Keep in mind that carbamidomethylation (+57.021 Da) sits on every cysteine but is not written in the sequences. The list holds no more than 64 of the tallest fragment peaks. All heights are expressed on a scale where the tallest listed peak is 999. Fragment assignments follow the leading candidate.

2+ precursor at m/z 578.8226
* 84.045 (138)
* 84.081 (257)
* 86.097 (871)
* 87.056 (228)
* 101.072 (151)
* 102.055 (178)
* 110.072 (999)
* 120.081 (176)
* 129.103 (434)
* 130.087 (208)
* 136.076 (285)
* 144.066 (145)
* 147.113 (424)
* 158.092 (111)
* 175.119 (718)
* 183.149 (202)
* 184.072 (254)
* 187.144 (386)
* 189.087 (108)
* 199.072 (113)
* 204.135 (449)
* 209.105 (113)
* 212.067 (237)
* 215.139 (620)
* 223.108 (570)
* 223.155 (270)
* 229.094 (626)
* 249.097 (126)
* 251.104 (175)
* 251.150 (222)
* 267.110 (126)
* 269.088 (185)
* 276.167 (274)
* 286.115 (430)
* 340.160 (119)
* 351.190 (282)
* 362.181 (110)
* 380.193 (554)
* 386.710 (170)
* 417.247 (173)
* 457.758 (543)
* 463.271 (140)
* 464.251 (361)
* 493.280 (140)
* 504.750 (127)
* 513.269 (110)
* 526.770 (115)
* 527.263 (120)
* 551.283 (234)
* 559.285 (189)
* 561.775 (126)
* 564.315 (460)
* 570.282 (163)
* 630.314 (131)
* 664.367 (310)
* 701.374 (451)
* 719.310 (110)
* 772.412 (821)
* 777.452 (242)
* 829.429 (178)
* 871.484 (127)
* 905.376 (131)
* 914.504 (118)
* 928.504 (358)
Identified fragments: 84.045 -> imm(E-H2O); 84.081 -> imm(K-NH3); 86.097 -> imm(L/I); 102.055 -> imm(E); 110.072 -> imm(H); 129.103 -> y1-H2O; 130.087 -> y1-NH3; 136.076 -> imm(Y); 147.113 -> y1; 204.135 -> y2; 215.139 -> a2; 362.181 -> b3-H2O; 380.193 -> b3; 457.758 -> y8++; 464.251 -> y4; 493.280 -> b4; 551.283 -> y5; 664.367 -> y6; 777.452 -> y7; 914.504 -> y8
Sequence: IEHILSPYGK
Chance of being right: 0.99
Elemental formula: C54H85N13O15
Intensity explained: 41%
Bond coverage: 7 of 9
Protein: Arrestin C-terminal-like domain-containing protein (arrd-25, Q17624)
Organism: Caenorhabditis elegans
Measured neutral mass: 1155.631 Da

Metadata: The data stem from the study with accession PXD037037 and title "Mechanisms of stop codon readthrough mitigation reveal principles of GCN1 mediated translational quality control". The study's record names Caenorhabditis elegans and Homo sapiens. Protease used: trypsin. Spectra from Q Exactive HF, fragmentation method HCD.